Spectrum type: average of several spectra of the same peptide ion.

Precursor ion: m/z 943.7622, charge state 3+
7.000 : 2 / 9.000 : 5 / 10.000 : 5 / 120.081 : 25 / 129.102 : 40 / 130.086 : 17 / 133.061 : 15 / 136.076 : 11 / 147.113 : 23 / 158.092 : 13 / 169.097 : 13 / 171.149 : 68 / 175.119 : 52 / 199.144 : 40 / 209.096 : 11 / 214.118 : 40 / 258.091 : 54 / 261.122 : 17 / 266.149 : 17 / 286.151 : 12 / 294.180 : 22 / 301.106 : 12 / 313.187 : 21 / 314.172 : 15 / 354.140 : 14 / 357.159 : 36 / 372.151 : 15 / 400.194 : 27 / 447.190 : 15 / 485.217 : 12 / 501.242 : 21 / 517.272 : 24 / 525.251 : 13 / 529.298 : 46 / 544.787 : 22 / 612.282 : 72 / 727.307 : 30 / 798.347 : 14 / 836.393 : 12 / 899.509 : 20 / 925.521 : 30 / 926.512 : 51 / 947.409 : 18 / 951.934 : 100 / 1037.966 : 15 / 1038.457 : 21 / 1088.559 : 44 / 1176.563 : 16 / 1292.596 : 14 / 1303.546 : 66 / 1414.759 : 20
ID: VVDQQNAGDPAYRPMAGNFAN(+0.98)SC(+57.02)AFK
Confidence: 90%
Explained intensity: 44%
Protein's organism: Escherichia coli
Residues the ladder does not order: Q4-A7, G8-D9, P10-F19, C23-A24
Assigned peaks:
immonium F 120.081
y(1)-H2O 129.102
y(1)-NH3 130.086
immonium Y 136.076
y(1) 147.113
a(2) 171.149
b(2) 199.144
y(2) 294.180
b(3) 314.172
internal PMAG 357.159
internal DQQ 372.151
internal DPAY 447.190
y(4) 525.251
y(5) 612.282
y(6) 727.307
y(7) 798.347
y(17)^2+ 951.934
y(19)^2+ 1037.966
y(19)^2+ iso1 1038.457

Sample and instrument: The specimen is from Escherichia coli. MS/MS fragmentation: HCD.